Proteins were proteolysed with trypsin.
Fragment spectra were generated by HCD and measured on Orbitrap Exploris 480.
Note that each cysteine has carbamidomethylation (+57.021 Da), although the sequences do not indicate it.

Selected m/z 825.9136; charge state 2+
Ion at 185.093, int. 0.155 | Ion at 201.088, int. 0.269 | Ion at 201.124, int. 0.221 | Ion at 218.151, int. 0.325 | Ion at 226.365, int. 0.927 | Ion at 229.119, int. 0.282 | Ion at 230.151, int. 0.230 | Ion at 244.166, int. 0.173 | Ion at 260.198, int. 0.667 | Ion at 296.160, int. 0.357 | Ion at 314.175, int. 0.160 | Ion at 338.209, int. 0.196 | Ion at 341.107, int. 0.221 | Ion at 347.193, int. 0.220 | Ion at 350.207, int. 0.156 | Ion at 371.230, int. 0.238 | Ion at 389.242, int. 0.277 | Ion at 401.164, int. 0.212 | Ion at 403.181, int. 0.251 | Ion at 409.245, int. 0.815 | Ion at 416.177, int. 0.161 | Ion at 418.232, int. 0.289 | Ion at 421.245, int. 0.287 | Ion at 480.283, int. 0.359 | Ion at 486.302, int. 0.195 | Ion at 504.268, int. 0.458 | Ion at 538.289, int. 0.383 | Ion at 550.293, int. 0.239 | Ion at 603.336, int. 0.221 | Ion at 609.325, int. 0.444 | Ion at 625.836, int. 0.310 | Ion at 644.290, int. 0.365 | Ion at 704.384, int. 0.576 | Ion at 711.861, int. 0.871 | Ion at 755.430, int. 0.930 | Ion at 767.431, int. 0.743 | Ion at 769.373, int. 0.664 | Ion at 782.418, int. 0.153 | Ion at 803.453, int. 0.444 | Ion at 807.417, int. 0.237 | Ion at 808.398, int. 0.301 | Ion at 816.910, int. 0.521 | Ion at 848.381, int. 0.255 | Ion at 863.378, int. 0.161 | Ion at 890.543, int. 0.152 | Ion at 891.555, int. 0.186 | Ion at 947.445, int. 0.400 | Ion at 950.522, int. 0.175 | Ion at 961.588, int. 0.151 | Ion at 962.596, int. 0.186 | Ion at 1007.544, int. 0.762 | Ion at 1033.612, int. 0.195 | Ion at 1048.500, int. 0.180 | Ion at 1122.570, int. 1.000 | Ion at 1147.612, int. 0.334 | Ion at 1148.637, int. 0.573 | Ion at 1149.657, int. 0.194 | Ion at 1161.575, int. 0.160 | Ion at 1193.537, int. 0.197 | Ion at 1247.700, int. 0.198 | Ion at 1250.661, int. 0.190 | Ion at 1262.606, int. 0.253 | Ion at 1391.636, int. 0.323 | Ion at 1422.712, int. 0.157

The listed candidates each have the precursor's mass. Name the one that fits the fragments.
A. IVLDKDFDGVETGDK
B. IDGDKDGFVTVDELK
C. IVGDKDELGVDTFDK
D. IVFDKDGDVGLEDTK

IDGDKDGFVTVDELK (B).

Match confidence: 99%
Peaks accounted for: {"260.198": "y2", "389.242": "y3", "504.268": "y4", "603.336": "y5", "704.384": "y6", "803.453": "y7", "950.522": "y8", "1007.544": "y9", "1122.570": "y10", "1250.661": "y11", "625.836": "y11++", "1422.712": "y13", "711.861": "y13++", "769.373": "y14++", "229.119": "b2", "401.164": "b4", "644.290": "b6", "848.381": "b8", "947.445": "b9", "1048.500": "b10", "1391.636": "b13", "371.230": "y3-H2O", "416.177": "b8-NH3++", "201.124": "a2", "816.910": "p-H2O++"}